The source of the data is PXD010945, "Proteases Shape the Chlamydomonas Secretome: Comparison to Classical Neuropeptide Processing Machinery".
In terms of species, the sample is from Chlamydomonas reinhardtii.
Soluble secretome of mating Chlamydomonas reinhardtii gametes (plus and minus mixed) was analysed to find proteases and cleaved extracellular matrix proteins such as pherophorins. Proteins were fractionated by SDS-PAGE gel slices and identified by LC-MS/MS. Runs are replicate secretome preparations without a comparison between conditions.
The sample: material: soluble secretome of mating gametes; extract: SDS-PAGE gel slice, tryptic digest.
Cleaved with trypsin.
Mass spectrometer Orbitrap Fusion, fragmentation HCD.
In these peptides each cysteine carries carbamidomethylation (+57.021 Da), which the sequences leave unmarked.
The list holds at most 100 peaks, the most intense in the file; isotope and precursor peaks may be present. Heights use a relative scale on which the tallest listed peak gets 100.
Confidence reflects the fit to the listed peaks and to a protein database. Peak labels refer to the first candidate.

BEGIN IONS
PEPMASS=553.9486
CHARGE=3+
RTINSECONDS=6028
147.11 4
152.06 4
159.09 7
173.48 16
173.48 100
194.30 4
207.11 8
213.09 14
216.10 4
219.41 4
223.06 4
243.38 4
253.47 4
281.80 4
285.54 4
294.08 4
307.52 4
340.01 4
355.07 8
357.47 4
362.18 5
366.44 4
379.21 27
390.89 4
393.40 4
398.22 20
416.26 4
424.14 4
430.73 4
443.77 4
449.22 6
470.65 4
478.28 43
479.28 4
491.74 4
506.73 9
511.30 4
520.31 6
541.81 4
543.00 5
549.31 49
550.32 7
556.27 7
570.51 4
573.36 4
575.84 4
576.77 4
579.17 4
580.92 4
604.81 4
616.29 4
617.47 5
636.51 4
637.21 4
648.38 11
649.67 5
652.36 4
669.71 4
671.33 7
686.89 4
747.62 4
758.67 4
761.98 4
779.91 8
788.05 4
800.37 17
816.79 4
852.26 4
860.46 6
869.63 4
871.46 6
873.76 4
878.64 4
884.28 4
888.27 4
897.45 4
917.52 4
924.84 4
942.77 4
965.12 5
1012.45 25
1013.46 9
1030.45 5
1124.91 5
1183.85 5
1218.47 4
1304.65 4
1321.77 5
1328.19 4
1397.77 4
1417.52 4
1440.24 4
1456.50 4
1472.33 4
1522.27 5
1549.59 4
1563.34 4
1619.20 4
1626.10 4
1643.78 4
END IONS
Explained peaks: y3-NH3 at 362.18; y3 at 379.21; b3 at 398.22; y8^2 at 430.73; b7^2 at 449.22; y4 at 478.28; y4 13C at 479.28; b8^2 at 506.73; b4 at 511.30; y5 at 549.31; y5 13C at 550.32; b9^2 at 556.27; y6 at 648.38; b5 at 671.33; b6 at 800.37; y8 at 860.46; b8 at 1012.45; b8 13C at 1013.46
Possible sequences:
* LFHICEPDVAVFGR (prob. 0.99)
Mods: only the fixed ones | Chemical formula: C76H114N20O20S | Calculated monoisotopic mass: 1658.8239 Da | Mass error: +0.0 ppm | From protein: Pantoate--beta-alanine ligase (CHLRE_02g090150v5, A0A2K3E170) | Species: Chlamydomonas reinhardtii | Stretches of unproven order: L1-H3, F12-R14